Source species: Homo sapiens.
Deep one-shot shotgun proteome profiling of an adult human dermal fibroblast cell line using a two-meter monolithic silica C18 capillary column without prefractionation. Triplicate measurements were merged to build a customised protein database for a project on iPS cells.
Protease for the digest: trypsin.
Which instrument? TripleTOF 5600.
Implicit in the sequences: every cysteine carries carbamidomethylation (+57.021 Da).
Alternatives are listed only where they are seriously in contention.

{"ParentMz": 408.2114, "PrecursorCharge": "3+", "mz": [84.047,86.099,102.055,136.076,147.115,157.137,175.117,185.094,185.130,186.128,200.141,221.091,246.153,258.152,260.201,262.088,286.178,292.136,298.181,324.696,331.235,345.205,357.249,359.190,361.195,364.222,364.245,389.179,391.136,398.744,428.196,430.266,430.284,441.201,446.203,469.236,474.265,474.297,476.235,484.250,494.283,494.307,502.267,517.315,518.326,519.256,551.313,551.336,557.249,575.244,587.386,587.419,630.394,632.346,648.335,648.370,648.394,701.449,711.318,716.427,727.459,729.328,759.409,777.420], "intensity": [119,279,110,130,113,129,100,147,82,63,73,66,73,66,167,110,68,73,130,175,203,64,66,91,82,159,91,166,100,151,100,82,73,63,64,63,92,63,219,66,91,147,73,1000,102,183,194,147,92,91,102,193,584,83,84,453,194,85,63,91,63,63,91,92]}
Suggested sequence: ALTCEPGYALK (confidence 0.99)
Mods: only the fixed ones | Precursor error: +4.9 ppm | Bond coverage: 9 of 10 | From protein: Fibulin-2 (FBLN2, P98095) | Location: 748-758 | Measured neutral mass: 1221.612 Da | Order taken from the database: A1-L2
Identified fragments: [(648.370, "y6+"), (86.099, "L/I immonium"), (331.235, "y3+"), (551.313, "y5+"), (324.696, "y6++"), (260.201, "y2+"), (494.307, "y4+"), (136.076, "Y immonium"), (157.137, "a2+"), (147.115, "y1+"), (102.055, "E immonium"), (428.196, "b4-H2O+"), (777.420, "y7+"), (557.249, "b5-H2O+"), (575.244, "b5+"), (759.409, "y7-H2O+"), (185.130, "b2+"), (502.267, "internal PGYAL"), (286.178, "b3+"), (446.203, "b4+"), (469.236, "y8++"), (711.318, "b7-H2O+"), (729.328, "b7+")]